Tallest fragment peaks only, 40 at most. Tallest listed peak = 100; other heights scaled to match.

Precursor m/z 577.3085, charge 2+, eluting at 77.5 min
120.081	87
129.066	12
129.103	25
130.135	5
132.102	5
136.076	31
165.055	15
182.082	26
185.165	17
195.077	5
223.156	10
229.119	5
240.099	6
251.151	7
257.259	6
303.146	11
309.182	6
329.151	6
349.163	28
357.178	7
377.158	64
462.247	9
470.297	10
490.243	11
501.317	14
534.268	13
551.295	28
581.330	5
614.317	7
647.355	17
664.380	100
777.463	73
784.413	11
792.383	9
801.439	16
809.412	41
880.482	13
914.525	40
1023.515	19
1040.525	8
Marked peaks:
y1	132.102
y4	501.317
y5	664.380
y6	777.463
y7	914.525
b2	240.099
b3	377.158
b4	490.243
b6	809.412
y2-NH3	229.119
y5-NH3	647.355
b6-NH3	792.383
a3	349.163
a4	462.247
HL-CO internal	223.156
HL internal	251.151
immonium Y	136.076
Peptide: (-17.03)-QQHLYRVNI
How sure: very high
Competing matches: -
Molecular formula: C52H80N16O14
Explained intensity: 57%
Bond coverage: 6 of 8
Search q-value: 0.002
Protein: CREB-binding protein (CREBBP, Q92793)
Observed mass: 1152.602 Da
Order taken from the database: Q1-Q2, V7-N8

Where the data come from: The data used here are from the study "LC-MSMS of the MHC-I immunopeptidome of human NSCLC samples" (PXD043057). The sample was taken from Homo sapiens. Experimental condition: material: lung tumor tissue; clinical group: non-small cell lung carcinoma; extract: MHC class I immunoprecipitation (W6/32), eluted peptides. Enzyme field: none; sample not digested. Mass spectrometer: orbitrap.